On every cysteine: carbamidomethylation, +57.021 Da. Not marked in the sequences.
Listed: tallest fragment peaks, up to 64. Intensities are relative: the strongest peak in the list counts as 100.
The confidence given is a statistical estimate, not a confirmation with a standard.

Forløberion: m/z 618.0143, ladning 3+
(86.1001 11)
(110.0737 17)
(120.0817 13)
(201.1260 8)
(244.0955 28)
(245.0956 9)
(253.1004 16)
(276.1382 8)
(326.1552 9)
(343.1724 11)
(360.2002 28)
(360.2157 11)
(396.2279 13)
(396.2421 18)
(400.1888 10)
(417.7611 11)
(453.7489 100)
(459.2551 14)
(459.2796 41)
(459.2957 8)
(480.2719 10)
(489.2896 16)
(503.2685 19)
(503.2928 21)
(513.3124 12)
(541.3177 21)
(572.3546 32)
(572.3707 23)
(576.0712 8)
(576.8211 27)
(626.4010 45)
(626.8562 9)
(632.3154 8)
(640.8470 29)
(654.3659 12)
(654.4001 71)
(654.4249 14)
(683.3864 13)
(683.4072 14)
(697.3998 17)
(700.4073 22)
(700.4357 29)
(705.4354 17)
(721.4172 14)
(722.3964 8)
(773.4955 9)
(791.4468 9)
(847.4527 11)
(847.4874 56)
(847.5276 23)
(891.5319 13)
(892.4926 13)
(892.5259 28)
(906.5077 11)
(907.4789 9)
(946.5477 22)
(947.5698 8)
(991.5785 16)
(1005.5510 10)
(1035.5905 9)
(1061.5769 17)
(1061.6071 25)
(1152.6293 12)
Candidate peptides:
1) DRVGLIHDVFQLVGAGR (high, 99%)
Modified residues: none
Molecular formula: C82H134N26O23
Mass error: +5.2 ppm
Matched intensity: 50%
Bonds covered: 8 of 16
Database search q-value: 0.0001
Annotated peaks:
* 110.0737 = Imm-H
* 120.0817 = Imm-F
* 343.1724 = y4-NH3
* 360.2002 = y4
* 396.2279 = b7++
* 453.7489 = b8++
* 503.2685 = b9++
* 541.3177 = b5
* 572.3546 = y6
* 576.8211 = b10++
* 626.4010 = a6
* 632.3154 = b11-NH3++
* 640.8470 = b11++
* 654.4001 = b6
* 683.3864 = y7-NH3
* 700.4073 = y7
* 791.4468 = b7
* 847.4874 = y8
* 946.5477 = y9
* 1005.5510 = b9
* 1061.5769 = y10
* 1152.6293 = b10

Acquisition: Organism of origin: Homo sapiens. Digestion of the proteins employed trypsin. Instrument for these spectra: TripleTOF 5600.